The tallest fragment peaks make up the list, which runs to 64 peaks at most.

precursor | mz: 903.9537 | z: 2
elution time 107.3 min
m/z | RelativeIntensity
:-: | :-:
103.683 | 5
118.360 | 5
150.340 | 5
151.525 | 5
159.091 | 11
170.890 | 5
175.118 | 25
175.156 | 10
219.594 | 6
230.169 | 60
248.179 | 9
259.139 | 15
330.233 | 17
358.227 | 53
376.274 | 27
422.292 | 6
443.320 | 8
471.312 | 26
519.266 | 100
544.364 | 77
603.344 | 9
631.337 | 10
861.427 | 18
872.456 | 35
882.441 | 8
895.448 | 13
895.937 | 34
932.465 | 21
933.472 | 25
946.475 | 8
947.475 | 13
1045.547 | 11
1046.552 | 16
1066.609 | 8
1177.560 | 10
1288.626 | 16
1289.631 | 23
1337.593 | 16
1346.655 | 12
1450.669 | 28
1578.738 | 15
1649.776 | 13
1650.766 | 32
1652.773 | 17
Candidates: {"[+229.1629]-QLC[+57.0215]TEALQDGWTR": "confident, 99%"}
Precursor error: -0.3 ppm; Share of listed intensity explained: 53%; Bonds covered: 8 of 12; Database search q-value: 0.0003; Measured neutral mass: 1805.893 Da; Stretches of unproven order: T4-E5, Q8-D9, G10-T12
Peaks accounted for:
ion	m/z
y4	519.266
cleaved tag	230.169
b1	358.227
b2	471.312
y1	175.118
b6 isotope	933.472
b9 isotope	1289.631
b6	932.465
b5	861.427
a1	330.233
b9	1288.626
y2-NH3	259.139
prec-NH3^2+	895.448
b7	1045.547
imm. W	159.091
b3	631.337
a3	603.344
y8	946.475
a2	443.320

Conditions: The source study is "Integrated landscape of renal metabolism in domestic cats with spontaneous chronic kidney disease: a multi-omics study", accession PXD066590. Taxon: Felis catus. The sample: material: kidney cortex. Digest: trypsin. Instrument of acquisition: Orbitrap Fusion Lumos.